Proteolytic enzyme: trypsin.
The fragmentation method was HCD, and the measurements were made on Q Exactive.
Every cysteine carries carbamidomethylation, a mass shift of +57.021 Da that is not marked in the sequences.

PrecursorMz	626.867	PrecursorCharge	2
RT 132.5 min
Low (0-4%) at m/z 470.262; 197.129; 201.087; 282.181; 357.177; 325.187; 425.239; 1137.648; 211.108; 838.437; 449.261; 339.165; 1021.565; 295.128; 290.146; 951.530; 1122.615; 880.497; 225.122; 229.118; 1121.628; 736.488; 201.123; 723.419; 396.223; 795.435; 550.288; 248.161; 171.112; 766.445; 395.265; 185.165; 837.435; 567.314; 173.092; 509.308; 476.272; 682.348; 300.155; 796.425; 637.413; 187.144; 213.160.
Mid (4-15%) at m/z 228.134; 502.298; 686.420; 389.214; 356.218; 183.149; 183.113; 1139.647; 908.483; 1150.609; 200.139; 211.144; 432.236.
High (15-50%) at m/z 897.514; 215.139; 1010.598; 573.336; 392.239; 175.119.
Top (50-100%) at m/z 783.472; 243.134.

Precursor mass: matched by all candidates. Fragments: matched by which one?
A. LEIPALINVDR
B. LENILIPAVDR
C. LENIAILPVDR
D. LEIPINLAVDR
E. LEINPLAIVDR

Select E (LEINPLAIVDR). Matched b and y ions stand at 9 for A, 10 for B, 10 for C, 10 for D and 16 for E.

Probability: 99%
Fragment annotation:
175.119 → y1
290.146 → y2
389.214 → y3
502.298 → y4
573.336 → y5
686.420 → y6
783.472 → y7
392.239 → y7^2
897.514 → y8
449.261 → y8^2
1010.598 → y9
1139.647 → y10
243.134 → b2
356.218 → b3
470.262 → b4
567.314 → b5
766.445 → y7-NH3
880.497 → y8-NH3
1121.628 → y10-H2O
1122.615 → y10-NH3
225.122 → b2-H2O
550.288 → b5-NH3
215.139 → a2
183.149 → int PL-CO
185.165 → int IV-CO
200.139 → int IN-CO
211.144 → int PL
213.160 → int IV
228.134 → int IN
282.181 → int PLA
325.187 → int INP
339.165 → int EIN-H2O
357.177 → int EIN
395.265 → int PLAI
396.223 → int NPLA